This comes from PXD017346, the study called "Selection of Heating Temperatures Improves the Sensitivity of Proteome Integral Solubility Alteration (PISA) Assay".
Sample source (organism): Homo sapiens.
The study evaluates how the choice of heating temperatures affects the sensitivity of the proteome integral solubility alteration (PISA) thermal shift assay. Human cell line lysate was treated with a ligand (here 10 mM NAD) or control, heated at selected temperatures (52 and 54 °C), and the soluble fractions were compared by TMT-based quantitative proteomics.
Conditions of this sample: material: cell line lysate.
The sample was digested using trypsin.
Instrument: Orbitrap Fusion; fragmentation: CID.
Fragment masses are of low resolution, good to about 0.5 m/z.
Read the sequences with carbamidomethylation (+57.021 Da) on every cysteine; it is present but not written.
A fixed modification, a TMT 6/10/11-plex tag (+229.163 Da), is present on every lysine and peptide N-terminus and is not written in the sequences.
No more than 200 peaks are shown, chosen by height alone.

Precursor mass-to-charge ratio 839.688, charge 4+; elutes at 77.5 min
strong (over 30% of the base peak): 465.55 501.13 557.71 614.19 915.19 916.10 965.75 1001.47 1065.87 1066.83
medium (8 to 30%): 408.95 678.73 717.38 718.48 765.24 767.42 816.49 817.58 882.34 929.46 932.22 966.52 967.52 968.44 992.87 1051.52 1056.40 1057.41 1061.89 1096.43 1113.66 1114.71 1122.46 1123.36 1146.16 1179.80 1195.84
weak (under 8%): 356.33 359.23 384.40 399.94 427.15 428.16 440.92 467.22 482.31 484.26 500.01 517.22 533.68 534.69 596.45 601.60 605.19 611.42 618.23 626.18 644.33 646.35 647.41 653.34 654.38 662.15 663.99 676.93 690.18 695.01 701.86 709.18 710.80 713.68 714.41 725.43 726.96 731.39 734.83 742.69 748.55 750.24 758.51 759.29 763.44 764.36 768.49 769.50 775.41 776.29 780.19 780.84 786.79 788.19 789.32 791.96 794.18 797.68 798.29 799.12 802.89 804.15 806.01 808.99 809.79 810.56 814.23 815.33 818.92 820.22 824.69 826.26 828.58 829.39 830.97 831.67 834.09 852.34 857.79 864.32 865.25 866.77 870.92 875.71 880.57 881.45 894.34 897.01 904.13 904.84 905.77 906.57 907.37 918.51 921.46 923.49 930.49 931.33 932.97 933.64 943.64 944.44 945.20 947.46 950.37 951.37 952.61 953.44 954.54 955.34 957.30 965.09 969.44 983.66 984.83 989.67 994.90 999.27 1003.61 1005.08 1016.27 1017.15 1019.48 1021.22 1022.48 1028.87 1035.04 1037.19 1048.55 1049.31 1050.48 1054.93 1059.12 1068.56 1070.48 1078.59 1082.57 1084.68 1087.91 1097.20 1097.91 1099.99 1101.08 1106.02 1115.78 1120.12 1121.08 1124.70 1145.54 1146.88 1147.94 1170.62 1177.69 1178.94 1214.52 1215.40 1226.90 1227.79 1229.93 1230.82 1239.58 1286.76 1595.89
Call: MGVEAVIALLEATPDTPACVVSLNGNHAVR + a sodium ion in place of a proton (+21.982 Da) (site open) [90%]
Taxon: Homo sapiens | Precursor neutral mass: 3354.723 Da
Fragment annotation: 653.34 y6, 767.42 y7, 880.57 y8, 967.52 y9, 915.19 y17^2, 965.75 y18^2, 1001.47 y19^2, 1065.87 y20^2, 1122.46 y21^2, 646.35 b4, 717.38 b5, 816.49 b6, 408.95 b6^2, 929.46 b7, 465.55 b7^2, 1113.66 b9, 1226.90 b10, 614.19 b10^2, 881.45 b15^2, 932.22 b16^2, 1096.43 b19^2, 647.41 b4 iso1, 654.38 y6 iso1, 768.49 y7 iso1, 817.58 b6 iso1, 930.49 b7 iso1, 968.44 y9 iso1, 1114.71 b9 iso1, 1227.79 b10 iso1